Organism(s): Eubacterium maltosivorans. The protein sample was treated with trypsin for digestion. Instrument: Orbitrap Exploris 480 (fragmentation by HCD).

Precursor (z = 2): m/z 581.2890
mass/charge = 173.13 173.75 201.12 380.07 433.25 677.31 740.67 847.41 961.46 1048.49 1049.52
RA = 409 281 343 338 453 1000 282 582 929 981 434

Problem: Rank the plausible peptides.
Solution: ISNGIDETGQK
ID confidence: very high

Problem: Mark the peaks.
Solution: 677.31 is y6, 1048.49 is y10, 961.46 is y9, 847.41 is y8, 433.25 is y4, 173.13 is a2, 201.12 is b2

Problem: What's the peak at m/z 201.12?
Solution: The peak at m/z 201.12 is assigned to b2, which represents the first 2 residues (IS), charge 1+.